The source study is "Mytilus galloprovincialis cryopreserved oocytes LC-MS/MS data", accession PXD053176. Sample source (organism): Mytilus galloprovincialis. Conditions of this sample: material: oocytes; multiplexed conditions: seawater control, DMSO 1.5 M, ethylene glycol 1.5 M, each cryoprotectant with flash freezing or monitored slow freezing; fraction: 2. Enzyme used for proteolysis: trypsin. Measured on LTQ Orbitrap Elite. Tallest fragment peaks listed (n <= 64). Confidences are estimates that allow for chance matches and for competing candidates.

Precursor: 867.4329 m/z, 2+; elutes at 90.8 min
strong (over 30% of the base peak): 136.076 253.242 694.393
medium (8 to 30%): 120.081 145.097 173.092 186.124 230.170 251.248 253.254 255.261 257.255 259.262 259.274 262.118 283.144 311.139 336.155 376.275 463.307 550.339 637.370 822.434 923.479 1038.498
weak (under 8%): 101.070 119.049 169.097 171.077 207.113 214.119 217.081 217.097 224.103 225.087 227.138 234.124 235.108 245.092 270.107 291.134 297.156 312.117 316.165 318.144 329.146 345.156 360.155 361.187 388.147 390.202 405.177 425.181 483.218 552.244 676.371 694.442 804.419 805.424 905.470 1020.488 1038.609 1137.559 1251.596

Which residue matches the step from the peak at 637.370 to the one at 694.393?
Here the gap is 57.023, a match for glycine (G) with its residue mass of 57.021.

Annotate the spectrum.
m/z 376.275: y1
m/z 463.307: y2
m/z 550.339: y3
m/z 637.370: y4
m/z 694.393: y5
m/z 173.092: b2
m/z 336.155: b3
m/z 805.424: y6-NH3
m/z 318.144: b3-H2O
m/z 145.097: a2
m/z 186.124: int(NV-CO)
m/z 207.113: int(AY-CO)
m/z 214.119: int(NV)
m/z 217.081: int(DT)
m/z 234.124: int(FN-CO)
m/z 235.108: int(AY)
m/z 262.118: int(FN)
m/z 283.144: int(YF-CO)
m/z 311.139: int(YF)
m/z 329.146: int(NVD)
m/z 361.187: int(FNV)
m/z 425.181: int(YFN)
m/z 101.070: immonium Q
m/z 120.081: immonium F
m/z 136.076: immonium Y
m/z 230.170: tag ion

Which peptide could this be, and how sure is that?
TAYFNVDTQGSSSK[TMT6plex] (99%)